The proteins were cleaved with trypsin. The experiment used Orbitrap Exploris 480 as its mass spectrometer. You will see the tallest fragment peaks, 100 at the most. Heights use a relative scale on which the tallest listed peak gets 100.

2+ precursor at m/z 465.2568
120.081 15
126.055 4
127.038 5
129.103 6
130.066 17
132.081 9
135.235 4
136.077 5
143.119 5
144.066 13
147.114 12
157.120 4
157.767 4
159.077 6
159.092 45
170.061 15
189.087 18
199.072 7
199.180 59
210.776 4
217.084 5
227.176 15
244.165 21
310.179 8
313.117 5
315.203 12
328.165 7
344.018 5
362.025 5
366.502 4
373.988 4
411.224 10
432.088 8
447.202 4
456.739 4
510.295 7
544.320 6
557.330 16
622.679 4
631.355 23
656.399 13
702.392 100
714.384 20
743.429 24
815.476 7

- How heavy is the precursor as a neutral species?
  A neutral mass of 928.499 Da follows from (m/z − 1.00728) × 2.

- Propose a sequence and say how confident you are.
  WSVLEAPK - 0.99

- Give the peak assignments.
  129.103  y1-H2O
147.114  y1
159.092  imm. W
244.165  y2
315.203  y3
411.224  internal LEAP
557.330  y5
656.399  y6
743.429  y7
Likely also present: LIASANAIR, 2+, precursor 464.78. Ions: b2 227.176, y5 544.320, y6 631.355, y7 702.392, y8 815.476